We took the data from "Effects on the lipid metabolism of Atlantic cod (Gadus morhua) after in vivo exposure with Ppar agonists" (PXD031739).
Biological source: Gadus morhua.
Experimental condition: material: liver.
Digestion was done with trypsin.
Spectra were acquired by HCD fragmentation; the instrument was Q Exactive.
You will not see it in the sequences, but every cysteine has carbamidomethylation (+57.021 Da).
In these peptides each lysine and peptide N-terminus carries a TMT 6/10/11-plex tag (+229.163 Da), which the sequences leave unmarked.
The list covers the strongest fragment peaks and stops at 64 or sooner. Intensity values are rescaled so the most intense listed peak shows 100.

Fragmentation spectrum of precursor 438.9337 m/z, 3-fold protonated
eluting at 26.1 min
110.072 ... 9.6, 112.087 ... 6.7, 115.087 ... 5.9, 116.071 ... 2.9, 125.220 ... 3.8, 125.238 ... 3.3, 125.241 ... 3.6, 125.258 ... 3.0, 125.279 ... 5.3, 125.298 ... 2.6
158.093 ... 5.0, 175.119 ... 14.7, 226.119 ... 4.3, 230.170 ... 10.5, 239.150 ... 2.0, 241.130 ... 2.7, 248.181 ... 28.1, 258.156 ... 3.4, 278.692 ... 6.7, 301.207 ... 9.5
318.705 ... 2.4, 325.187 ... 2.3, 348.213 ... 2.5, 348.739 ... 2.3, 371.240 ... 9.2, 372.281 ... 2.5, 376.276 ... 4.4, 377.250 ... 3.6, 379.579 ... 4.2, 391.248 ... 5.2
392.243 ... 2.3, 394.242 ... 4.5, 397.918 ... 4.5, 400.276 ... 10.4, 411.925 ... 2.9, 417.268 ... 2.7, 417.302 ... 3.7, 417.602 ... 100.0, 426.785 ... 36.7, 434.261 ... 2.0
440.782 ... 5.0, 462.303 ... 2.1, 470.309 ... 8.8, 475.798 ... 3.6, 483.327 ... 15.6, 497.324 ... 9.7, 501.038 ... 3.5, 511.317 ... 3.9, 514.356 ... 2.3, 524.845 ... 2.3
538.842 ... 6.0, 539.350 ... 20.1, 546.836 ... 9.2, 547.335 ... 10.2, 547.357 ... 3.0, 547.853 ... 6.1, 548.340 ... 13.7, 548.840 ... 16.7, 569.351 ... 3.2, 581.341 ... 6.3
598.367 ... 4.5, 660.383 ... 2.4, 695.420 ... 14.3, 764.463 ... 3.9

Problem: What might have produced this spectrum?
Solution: AVRPQVLM[Oxidation]R [secure]

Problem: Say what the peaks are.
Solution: 175.119 y1 +R, 301.207 b1 +A, 400.276 b2 +V, 278.692 b3^2 +R, 391.248 b5^2 +PQ, 440.782 b6^2 +V, 497.324 b7^2 +L, 158.093 y1-17, 258.156 y2-64, 371.240 y3-64, 470.309 y4-64, 598.367 y5-64, 695.420 y6-64, 539.350 b3-17, 318.705 b4-17^2, 764.463 b5-17, 372.281 a2, 417.602 precursor-64^3, 112.087 imm R-17, 230.170 intact tag

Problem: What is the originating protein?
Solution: Large ribosomal subunit protein eL34 (RPL34, A0A8C5F6P1), residues 58 to 66.

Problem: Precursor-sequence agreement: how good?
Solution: Against the calculated m/z of 438.9341, the error is -0.9 ppm.

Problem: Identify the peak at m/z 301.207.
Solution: Identity of m/z 301.207: b1 - the first residue (A), charge 1+.

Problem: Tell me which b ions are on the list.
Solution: b1, b2, b3, b5, b6 and b7.